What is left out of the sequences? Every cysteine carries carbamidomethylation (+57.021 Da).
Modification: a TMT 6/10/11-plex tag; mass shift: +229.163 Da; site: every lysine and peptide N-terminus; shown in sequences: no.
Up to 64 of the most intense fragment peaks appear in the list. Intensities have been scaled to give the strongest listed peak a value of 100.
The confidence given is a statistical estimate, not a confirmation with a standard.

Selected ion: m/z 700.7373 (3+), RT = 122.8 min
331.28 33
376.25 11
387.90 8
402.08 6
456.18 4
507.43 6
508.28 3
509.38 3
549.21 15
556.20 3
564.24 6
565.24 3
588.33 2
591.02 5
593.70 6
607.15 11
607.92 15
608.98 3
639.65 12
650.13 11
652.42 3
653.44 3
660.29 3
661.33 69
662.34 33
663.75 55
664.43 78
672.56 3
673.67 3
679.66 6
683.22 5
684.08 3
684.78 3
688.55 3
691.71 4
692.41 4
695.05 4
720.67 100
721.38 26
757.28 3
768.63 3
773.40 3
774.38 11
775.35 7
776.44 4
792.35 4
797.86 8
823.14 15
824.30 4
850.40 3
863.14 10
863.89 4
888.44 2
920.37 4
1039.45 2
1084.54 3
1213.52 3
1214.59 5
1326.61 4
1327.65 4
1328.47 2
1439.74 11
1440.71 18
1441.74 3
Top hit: GDPGPP(ox)GPPPVILPGMK
Certainty: 70%
Annotated peaks:
331.28 33 y4 2+
376.25 11 y1
387.90 8 ?
402.08 6 b2
456.18 4 ?
507.43 6 ?
508.28 3 ?
509.38 3 b9 2+
549.21 15 b10-H2O 2+ or b10-NH3 2+
556.20 3 b4
564.24 6 y3
565.24 3 ?
588.33 2 ?
591.02 5 y9 2+
593.70 6 ?
607.15 11 b11 2+
607.92 15 ?
608.98 3 ?
639.65 12 y10 2+
650.13 11 ?
652.42 3 ?
653.44 3 ?
660.29 3 ?
661.33 69 y4
662.34 33 y4 iso1
663.75 55 b12 2+
664.43 78 ?
672.56 3 ?
673.67 3 ?
679.66 6 ?
683.22 5 ?
684.08 3 ?
684.78 3 ?
688.55 3 ?
691.71 4 ?
692.41 4 ?
695.05 4 ?
720.67 100 b13 2+
721.38 26 ?
757.28 3 ?
768.63 3 ?
773.40 3 ?
774.38 11 y5
775.35 7 ?
776.44 4 ?
792.35 4 ?
797.86 8 b15 2+
823.14 15 ?
824.30 4 ?
850.40 3 ?
863.14 10 b16 2+
863.89 4 ?
888.44 2 ?
920.37 4 b8
1039.45 2 ?
1084.54 3 ?
1213.52 3 b11
1214.59 5 ?
1326.61 4 b12
1327.65 4 b12 iso1
1328.47 2 ?
1439.74 11 b13
1440.71 18 ?
1441.74 3 ?

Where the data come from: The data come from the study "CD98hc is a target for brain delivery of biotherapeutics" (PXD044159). Organism of origin: Homo sapiens. Peptides were produced with trypsin as the protease. Acquisition: CID on Orbitrap Fusion. Fragment tolerance: 0.5 m/z.